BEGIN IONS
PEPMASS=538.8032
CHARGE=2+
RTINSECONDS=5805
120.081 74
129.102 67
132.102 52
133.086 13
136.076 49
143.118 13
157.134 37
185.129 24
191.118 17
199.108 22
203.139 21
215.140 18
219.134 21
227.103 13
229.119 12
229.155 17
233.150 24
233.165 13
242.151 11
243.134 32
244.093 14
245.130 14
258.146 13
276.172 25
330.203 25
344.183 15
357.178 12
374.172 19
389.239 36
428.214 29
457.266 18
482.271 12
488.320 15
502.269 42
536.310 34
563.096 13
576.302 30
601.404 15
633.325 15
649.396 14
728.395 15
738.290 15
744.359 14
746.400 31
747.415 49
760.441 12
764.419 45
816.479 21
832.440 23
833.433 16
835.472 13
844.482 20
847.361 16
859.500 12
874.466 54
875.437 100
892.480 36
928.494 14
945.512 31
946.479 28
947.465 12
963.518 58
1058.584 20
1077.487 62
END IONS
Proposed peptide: LAQDIFKEL, probability 0.99
PTMs: none | Formula: C50H81N11O15 | Theoretical neutral mass: 1075.5914 Da | Bonds covered: 7 of 8 | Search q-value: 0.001 | Protein: Importin-9 (IPO9, Q96P70) | Organism: Homo sapiens | Neutral mass: 1075.592 Da
Fragment annotation: imm. F (120.081); y1 (132.102); a2 (157.134); b2 (185.129); int. DI (229.119); y2-H2O (243.134); int. QD (244.093); int. KE (258.146); int. FK (276.172); int. QDI (357.178); y3 (389.239); b4 (428.214); y4 (536.310); y5 (649.396); y6 (764.419); y7-H2O (874.466); y7 (892.480); b8 (945.512); y8-NH3 (946.479); y8 (963.518)

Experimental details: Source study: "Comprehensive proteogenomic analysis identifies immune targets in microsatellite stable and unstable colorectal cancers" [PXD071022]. Origin (species): Homo sapiens. Recorded for this sample: material: primary tumor tissue (colon); clinical group: colorectal adenocarcinoma; extract: HLA class I peptides (W6/32 immunoprecipitation). Peptides analyzed as is, no protease digest. Tandem mass spectra were obtained on Orbitrap Ascend.